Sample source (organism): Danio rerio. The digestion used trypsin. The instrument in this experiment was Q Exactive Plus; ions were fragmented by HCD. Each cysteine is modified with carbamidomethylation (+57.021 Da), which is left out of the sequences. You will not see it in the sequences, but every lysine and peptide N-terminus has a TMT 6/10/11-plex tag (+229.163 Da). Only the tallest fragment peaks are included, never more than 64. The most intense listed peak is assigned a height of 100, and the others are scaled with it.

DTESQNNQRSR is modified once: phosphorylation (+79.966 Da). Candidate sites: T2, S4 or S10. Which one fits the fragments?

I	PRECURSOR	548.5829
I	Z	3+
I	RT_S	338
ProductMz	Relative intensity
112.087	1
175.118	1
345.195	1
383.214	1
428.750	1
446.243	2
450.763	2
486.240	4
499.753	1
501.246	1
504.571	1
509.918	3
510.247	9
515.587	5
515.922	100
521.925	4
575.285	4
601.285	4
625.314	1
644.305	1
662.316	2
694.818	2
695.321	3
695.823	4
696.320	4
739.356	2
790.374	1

DTESQNNQRS[Phospho]R, modified at S10. ion(s): b4 at 662.316 and b5 at 790.374 | fits: S10 | does not fit: S4. S10 accounts for b2 at 446.243, b3 at 575.285 and b4 at 662.316, which T2 cannot do.

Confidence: 0.99
Fragment assignments: imm(R-NH3) (112.087); y1 (175.118); b1 (345.195); b2 (446.243); y8-H3PO4 2+ (486.240); parent-H3PO4 3+ (515.922); b3 (575.285); y10-H3PO4 2+ (601.285); b4-H2O (644.305); b4 (662.316); b5 (790.374)